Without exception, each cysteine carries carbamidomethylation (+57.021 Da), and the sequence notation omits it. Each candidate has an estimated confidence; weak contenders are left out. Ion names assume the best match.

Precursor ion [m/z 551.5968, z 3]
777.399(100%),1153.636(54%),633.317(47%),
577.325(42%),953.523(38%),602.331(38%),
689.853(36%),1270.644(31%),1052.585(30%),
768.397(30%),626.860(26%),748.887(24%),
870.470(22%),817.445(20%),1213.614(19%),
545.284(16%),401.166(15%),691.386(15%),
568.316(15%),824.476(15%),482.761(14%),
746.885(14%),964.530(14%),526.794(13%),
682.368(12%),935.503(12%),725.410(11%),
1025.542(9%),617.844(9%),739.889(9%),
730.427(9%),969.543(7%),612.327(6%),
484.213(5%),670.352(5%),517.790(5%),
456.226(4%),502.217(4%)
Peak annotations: 602.331 (y5) | 730.427 (y6) | 817.445 (y7) | 964.530 (y8) | 482.761 (y8++) | 633.317 (y11++) | 689.853 (y12++) | 746.885 (y13++)
Sequence: CNIDGEFSKGELQR, secure, 99%
PTMs: only the fixed ones | Elemental formula: C68H109N21O25S | Calculated monoisotopic mass: 1651.7624 Da | Precursor mass error: +3.7 ppm | Explained intensity: 24% | Precursor neutral mass: 1651.769 Da | Order taken from the database: D4-E6, G10-R14

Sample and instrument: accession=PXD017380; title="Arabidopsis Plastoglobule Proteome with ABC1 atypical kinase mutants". The sample derives from Arabidopsis thaliana. Sample details: strain: Col-0; time: 2.5 weeks growth; medium: soil, 16 hour photoperiod. The proteins had been digested by trypsin. MS instrument: Q Exactive.